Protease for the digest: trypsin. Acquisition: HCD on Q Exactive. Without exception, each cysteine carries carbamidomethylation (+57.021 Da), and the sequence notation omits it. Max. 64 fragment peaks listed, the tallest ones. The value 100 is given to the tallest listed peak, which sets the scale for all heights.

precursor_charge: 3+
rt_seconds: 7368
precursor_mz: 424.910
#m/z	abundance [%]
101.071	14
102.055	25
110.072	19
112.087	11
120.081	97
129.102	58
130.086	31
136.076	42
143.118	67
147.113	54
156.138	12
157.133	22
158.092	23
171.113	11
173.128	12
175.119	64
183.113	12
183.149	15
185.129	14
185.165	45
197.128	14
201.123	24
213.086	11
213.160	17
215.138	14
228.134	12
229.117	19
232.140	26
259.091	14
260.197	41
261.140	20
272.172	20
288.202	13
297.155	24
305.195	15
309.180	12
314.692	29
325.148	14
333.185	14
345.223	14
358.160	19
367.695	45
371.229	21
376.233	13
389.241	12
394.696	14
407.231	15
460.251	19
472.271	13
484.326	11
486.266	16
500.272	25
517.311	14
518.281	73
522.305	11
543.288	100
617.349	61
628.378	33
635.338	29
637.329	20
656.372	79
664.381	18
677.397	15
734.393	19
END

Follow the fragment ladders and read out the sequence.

The precursor is at m/z 424.910, its charge is 3+, and its neutral mass is 1271.708 Da.

y series | from C-terminus | start H2O + H+ (19.018):
y1 147.113: +128.095 = K
y2 260.197: +113.084 = L/I
y3 389.241: +129.044 = E
y4 518.281: +129.040 = E
y5 617.349: +99.068 = V
Spacing between the final y ion and MH+: 655.37 = an unassigned stretch

b ions read from the N-terminal end; the starting point is a proton (1.007):
b? 486.266: +485.259 = an unassigned stretch
b? 543.288: +57.022 = G
b? 656.372: +113.084 = L/I

The steps fix <gap 485.259>GLVEELK, where a mass stands for residues that they leave open. L stands for leucine or isoleucine, which have the same mass.

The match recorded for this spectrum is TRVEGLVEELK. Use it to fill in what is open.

The gap of 485.259 is TRVE, calculated 485.260.
Calculated mass 1271.709 Da; observed 1271.708 Da.

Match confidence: 0.98
Peak annotations:
102.055 imm E
112.087 imm R-NH3
129.102 y1-H2O
130.086 y1-NH3
147.113 y1
260.197 y2
309.180 y5 2+
358.160 int VEE
371.229 y3-H2O
389.241 y3
486.266 b4
500.272 y4-H2O
518.281 y4
543.288 b5
617.349 y5
628.378 a6
656.372 b6